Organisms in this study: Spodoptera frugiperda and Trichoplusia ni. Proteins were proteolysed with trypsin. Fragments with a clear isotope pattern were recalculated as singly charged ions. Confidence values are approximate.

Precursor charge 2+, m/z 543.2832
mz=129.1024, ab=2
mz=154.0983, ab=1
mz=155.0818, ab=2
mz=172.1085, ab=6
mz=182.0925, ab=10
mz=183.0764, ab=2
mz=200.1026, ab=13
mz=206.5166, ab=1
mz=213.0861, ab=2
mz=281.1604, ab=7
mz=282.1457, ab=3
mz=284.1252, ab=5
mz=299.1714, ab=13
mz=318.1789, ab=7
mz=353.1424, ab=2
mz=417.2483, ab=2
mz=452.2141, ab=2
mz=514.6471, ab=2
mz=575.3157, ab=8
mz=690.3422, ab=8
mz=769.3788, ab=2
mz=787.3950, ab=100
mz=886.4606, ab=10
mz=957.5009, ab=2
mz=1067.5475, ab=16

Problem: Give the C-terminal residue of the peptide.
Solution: K, lysine.

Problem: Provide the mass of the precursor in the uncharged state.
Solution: In daltons, 1084.552, from (m/z − 1.00728) × 2.

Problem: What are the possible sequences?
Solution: QAVPDASVGNK [high, 99%]

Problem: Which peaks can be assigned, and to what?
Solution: 318.1789: y3 | 417.2483: y4 | 575.3157: y6 | 690.3422: y7 | 787.3950: y8 | 886.4606: y9 | 957.5009: y10 | 200.1026: b2 | 299.1714: b3 | 129.1024: y1-H2O | 769.3788: y8-H2O | 182.0925: b2-H2O | 183.0764: b2-NH3 | 281.1604: b3-H2O | 282.1457: b3-NH3 | 172.1085: a2 | 213.0861: internal PD | 284.1252: internal PDA

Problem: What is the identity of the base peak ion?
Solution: m/z 787.3950, ion y8, the last 8 residues (PDASVGNK), charge 1+.